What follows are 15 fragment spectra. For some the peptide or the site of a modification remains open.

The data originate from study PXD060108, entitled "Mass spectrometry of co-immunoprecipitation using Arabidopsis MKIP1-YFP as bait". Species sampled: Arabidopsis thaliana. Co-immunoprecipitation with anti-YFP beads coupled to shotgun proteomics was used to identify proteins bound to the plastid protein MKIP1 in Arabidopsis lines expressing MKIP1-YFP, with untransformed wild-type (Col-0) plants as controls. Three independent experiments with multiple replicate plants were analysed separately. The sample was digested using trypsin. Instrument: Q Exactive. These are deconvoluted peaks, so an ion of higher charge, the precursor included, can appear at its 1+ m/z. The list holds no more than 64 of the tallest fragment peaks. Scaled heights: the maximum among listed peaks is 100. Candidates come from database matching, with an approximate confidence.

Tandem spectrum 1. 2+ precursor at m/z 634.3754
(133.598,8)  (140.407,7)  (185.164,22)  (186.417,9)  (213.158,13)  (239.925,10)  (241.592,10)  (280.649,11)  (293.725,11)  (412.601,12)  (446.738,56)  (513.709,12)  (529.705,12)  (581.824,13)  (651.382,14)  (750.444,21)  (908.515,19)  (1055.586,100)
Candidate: VLFSAVYLLSR
Reliability: probable, 90%
What each peak is: y5 = 651.382; y6 = 750.444; y8 = 908.515; y9 = 1055.586; b2 = 213.158; a2 = 185.164

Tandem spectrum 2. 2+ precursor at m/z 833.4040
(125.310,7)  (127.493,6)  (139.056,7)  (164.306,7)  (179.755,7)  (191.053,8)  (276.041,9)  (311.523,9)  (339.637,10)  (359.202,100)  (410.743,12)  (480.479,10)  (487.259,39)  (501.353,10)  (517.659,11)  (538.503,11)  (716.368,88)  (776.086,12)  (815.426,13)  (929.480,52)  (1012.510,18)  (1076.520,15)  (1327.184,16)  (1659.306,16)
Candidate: LNTNFM(ox)NVTQQPSR
Reliability: probable, 90%
What each peak is: y3 = 359.202; y4 = 487.259; y6 = 716.368; y7 = 815.426; y8 = 929.480; y9 = 1076.520; y9-64 = 1012.510

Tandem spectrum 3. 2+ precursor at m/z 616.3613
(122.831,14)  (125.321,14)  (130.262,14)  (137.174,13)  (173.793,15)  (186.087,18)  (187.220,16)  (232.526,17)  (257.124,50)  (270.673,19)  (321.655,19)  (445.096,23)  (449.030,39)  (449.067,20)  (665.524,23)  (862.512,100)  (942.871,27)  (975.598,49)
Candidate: NAAIVLQSFLR
Reliability: probable, 90%
What each peak is: y7 = 862.512; y8 = 975.598; b2 = 186.087; b3 = 257.124

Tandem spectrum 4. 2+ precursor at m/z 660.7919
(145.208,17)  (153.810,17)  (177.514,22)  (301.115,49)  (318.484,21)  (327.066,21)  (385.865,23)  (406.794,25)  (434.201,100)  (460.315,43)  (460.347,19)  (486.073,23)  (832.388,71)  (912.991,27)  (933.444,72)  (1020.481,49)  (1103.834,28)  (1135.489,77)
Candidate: ANDSTGNNISGDR
Reliability: probable, 90%
What each peak is: y4 = 434.201; y8 = 832.388; y9 = 933.444; y10 = 1020.481; y11 = 1135.489; b3 = 301.115

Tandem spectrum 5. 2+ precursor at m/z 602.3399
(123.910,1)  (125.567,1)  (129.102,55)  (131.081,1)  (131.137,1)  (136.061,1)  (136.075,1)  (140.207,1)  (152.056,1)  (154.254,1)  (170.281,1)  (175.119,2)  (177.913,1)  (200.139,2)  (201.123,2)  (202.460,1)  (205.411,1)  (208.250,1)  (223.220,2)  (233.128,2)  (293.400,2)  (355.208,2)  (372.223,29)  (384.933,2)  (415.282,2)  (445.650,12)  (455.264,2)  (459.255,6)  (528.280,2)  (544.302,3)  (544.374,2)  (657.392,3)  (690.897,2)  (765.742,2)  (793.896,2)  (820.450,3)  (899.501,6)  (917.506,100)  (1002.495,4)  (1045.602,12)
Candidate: SAKPYLATPGAK
Reliability: confident, 99%
What each peak is: y4 = 372.223; y6 = 544.302; y7 = 657.392; y8 = 820.450; y9 = 917.506; y9^2+ = 459.255; y10 = 1045.602; y1-18 = 129.102; y2-18 = 200.139; y2-17 = 201.123; y5-18 = 455.264; y9-18 = 899.501; a2 = 131.081; Y immonium = 136.075

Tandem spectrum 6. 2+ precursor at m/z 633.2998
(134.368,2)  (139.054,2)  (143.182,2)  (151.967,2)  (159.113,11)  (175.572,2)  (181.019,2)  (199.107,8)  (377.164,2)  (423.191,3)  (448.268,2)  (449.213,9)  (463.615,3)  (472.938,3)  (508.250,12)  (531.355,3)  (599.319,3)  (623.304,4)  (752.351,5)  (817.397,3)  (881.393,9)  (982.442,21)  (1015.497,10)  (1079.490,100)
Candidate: SVPTEESLM(ox)EK
Reliability: confident, 99%
What each peak is: y3 = 423.191; y5 = 623.304; y6 = 752.351; y7 = 881.393; y8 = 982.442; y9 = 1079.490; y7-64 = 817.397; y9-64 = 1015.497; a2 = 159.113; internal-PT = 199.107

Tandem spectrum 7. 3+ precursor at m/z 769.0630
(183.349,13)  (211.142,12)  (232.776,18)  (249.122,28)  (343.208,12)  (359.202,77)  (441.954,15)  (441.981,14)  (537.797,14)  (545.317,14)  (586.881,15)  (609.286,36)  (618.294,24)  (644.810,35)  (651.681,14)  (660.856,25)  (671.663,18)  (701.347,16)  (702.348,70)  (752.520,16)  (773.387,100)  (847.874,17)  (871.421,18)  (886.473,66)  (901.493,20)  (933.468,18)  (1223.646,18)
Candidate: KSNQSSTSLTNSALLASNAAPSR
Reliability: probable, 90%
What each peak is: y3 = 359.202; y7 = 702.348; y8 = 773.387; y9 = 886.473; b9 = 933.468; b12^2+ = 618.294; b12-18^2+ = 609.286; b13-18^2+ = 644.810; b14-18^2+ = 701.347

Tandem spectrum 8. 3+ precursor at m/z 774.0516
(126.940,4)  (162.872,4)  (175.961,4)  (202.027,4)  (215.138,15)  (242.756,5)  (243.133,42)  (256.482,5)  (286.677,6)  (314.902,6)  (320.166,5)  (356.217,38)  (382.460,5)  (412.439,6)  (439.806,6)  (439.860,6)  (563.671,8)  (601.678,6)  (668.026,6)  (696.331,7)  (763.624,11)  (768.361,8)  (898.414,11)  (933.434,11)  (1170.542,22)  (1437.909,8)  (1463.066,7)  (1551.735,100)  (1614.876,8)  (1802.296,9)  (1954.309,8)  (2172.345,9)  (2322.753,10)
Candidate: ELLVAGADPNAVDDEGETVLHR
Reliability: possible, 60%
What each peak is: y10 = 1170.542; y14 = 1551.735; y18^2+ = 933.434; b2 = 243.133; b3 = 356.217; a2 = 215.138

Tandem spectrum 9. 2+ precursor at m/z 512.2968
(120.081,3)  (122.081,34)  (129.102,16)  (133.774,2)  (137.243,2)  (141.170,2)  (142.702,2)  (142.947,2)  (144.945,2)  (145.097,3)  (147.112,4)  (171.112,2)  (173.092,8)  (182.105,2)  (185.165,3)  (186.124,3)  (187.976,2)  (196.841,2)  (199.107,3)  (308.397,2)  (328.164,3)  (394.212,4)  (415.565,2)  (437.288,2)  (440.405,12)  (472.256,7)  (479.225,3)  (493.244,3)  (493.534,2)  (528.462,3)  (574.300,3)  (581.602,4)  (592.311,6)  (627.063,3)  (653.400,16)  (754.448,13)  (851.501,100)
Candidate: ATPTFFVIK
Reliability: confident, 98%
What each peak is: y1 = 147.112; y5 = 653.400; y6 = 754.448; y7 = 851.501; b2 = 173.092; y1-18 = 129.102; a2 = 145.097; internal-TP-28 = 171.112; internal-TP = 199.107; internal-FFV = 394.212; internal-PTFF = 493.244; internal-PTFFV = 592.311; F immonium = 120.081

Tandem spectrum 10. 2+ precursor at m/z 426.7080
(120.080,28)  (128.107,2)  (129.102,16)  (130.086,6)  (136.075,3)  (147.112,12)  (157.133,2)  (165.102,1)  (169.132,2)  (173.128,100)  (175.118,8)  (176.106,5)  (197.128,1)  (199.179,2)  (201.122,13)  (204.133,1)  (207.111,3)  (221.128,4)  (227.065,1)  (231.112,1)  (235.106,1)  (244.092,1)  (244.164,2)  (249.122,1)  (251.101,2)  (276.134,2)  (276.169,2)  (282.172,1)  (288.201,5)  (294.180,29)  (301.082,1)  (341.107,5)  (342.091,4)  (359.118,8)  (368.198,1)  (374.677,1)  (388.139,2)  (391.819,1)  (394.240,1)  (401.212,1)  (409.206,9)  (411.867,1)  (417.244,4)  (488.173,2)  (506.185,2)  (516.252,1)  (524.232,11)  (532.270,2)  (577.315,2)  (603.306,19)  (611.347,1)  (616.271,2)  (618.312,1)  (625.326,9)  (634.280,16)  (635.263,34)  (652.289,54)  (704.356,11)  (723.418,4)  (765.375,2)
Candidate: SLQDDFK
Reliability: confident, 99%
What each peak is: y1 = 147.112; y2 = 294.180; y3 = 409.206; y4 = 524.232; y5 = 652.289; y6 = 765.375; b2 = 201.122; y1-18 = 129.102; y1-17 = 130.086; y2-18 = 276.169; y5-18 = 634.280; y5-17 = 635.263; y6-17^2+ = 374.677; a2 = 173.128; internal-QD = 244.092; internal-QDD = 359.118; internal-QDDF = 506.185; F immonium = 120.080

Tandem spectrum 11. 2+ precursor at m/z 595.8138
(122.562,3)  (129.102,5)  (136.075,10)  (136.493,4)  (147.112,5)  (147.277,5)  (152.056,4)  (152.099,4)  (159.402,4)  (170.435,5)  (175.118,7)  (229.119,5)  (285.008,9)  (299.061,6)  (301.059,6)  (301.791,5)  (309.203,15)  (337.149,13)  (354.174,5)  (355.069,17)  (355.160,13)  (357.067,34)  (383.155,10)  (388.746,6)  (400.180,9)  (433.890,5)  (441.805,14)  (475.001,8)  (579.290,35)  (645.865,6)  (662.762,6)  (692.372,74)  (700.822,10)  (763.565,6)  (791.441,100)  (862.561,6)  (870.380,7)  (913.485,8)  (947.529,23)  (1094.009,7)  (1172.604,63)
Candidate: QDGVVLMATTR
Reliability: confident, 99%
What each peak is: y1 = 175.118; y5 = 579.290; y6 = 692.372; y7 = 791.441; y9 = 947.529; b4 = 400.180; b4-17 = 383.155

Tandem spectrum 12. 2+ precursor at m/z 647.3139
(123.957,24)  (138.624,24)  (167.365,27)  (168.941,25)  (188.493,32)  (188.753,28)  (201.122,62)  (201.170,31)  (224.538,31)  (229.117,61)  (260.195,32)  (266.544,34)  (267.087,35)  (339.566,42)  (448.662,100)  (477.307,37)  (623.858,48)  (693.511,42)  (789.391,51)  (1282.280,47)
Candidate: DLFEDAVEDLK
Reliability: probable, 90%
What each peak is: y2 = 260.195; y7 = 789.391; b2 = 229.117; a2 = 201.122

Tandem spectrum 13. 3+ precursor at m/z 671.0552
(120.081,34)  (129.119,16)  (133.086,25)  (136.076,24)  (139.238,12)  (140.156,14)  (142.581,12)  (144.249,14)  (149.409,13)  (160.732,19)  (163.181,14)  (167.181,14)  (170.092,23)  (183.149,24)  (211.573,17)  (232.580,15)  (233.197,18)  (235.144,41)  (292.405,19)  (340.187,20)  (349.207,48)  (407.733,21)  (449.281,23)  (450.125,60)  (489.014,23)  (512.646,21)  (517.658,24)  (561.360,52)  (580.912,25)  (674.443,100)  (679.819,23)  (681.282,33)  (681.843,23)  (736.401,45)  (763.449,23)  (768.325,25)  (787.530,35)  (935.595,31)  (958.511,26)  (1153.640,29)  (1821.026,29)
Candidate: YVYQPIEALFLLLVTTK
Reliability: probable, 90%
What each peak is: y3 = 349.207; y5 = 561.360; y6 = 674.443; y7 = 787.530; a2 = 235.144; internal-PIE = 340.187; F immonium = 120.081; Y immonium = 136.076

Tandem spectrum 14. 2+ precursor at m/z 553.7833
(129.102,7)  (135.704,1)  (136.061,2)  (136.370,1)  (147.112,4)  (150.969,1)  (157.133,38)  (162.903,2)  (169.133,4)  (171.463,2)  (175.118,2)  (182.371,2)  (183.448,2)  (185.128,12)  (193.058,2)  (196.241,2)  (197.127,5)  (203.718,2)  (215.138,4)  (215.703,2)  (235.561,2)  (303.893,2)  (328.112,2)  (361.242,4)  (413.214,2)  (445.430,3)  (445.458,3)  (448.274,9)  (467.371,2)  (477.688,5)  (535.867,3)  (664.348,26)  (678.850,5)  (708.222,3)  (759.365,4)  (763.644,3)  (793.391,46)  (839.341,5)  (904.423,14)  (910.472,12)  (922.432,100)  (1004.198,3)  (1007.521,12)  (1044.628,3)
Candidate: ALEESESTLK
Reliability: confident, 99%
What each peak is: y1 = 147.112; y3 = 361.242; y4 = 448.274; y6 = 664.348; y7 = 793.391; y8 = 922.432; b2 = 185.128; y1-18 = 129.102; y8-18 = 904.423; a2 = 157.133; internal-TL-18 = 197.127; internal-TL = 215.138

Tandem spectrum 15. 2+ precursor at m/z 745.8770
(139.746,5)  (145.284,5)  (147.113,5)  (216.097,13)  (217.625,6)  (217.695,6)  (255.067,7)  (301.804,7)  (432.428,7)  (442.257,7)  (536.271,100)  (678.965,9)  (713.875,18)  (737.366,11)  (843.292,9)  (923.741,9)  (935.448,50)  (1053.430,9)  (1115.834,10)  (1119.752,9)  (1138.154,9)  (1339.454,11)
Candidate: TGGLNLGDQVPEYK
Reliability: probable, 90%
What each peak is: y1 = 147.113; y4 = 536.271; y8 = 935.448; b3 = 216.097; parent-17^2+ = 737.366